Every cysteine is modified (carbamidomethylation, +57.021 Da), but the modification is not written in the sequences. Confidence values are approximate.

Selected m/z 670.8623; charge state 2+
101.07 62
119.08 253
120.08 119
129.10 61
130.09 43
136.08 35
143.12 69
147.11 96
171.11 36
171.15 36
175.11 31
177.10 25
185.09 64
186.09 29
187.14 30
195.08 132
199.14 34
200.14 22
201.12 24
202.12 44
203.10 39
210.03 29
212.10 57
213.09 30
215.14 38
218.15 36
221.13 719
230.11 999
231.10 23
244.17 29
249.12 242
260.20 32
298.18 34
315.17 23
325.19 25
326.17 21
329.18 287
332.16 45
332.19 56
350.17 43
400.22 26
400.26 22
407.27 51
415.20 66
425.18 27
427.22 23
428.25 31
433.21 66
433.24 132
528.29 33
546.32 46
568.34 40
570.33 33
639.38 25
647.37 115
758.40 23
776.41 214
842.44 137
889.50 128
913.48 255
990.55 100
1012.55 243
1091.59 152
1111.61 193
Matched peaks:
147.11 → y1 +K
260.20 → y2 +I
407.27 → y3 +F
570.33 → y4 +Y
842.44 → y7 +GTN
913.48 → y8 +A
1012.55 → y9 +V
1111.61 → y10 +V
230.11 → b2 +TQ
329.18 → b3 +V
428.25 → b4 +V
129.10 → y1-H2O
130.09 → y1-NH3
212.10 → b2-H2O
213.09 → b2-NH3
202.12 → a2
400.26 → a4
143.12 → internal VA-CO
171.11 → internal VA
171.15 → internal VV-CO
199.14 → internal VV
425.18 → internal NYF
101.07 → Q immonium
120.08 → F immonium
136.08 → Y immonium
Sequence: TQVVAGTNYFIK (confident)
Formula: C62H97N15O18 | Monoisotopic mass: 1339.7136 Da | Mass error: -2.6 ppm | Intensity explained: 49% | Cleavages seen: 8 of 11 | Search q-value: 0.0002 | Neutral mass: 1339.710 Da | Stretches of unproven order: T1-Q2, G6-N8
Likely interfering peptide: TFTTIETITNAK/2 at m/z 670.36, with y2 218.15, b2 249.12, y3 332.19, b3 350.17, y4 433.24, y5 546.32, y6 647.37, y7 776.41, y8 889.50, y9 990.55, y10 1091.59

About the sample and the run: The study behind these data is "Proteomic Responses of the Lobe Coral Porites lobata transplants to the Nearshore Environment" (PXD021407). The sample originates from Porites lobata. Coral host S9 fraction in 6 M urea, centrifuged to remove zooxanthellae; reduced, alkylated, trypsin-digested; nanoLC C18 (5-35% acetonitrile, 90 min) on Q Exactive, top-20 DDA, triplicate injections, QC every 5th injection. Sample conditions: material: coral fragment; extract: host S9 post-mitochondrial protein fraction, tryptic digest. The peptides come from proteins digested with trypsin. Instrument: Q Exactive (fragmentation by HCD).